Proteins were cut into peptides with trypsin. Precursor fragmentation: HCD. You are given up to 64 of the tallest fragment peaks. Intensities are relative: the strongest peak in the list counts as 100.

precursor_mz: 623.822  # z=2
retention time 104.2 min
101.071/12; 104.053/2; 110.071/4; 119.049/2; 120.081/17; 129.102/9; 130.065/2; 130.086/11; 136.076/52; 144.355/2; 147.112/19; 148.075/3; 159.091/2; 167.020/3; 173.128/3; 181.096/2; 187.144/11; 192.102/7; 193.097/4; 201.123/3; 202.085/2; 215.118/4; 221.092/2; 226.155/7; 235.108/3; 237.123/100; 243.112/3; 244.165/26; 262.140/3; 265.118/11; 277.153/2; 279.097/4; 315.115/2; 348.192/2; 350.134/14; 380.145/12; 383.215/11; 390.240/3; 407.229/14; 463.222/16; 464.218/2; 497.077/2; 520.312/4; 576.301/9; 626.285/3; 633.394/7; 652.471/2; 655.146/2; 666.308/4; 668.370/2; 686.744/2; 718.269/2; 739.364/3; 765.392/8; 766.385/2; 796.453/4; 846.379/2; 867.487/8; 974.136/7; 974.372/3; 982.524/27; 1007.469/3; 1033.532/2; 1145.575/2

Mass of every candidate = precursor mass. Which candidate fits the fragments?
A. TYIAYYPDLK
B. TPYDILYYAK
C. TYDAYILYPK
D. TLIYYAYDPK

Option C: TYDAYILYPK.

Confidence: very strong
Peak annotations: 129.10 y1-H2O+; 130.09 y1-NH3+; 136.08 imm. Y; 147.11 y1+; 226.16 y2-H2O+; 235.11 AY internal; 237.12 a2+; 244.17 y2+; 265.12 b2+; 277.15 YI internal; 279.10 YD internal; 348.19 AYI internal; 350.13 YDA internal; 380.15 b3+; 390.24 YIL internal; 407.23 y3+; 520.31 y4+; 633.39 y5+; 796.45 y6+; 867.49 y7+; 982.52 y8+; 1145.58 y9+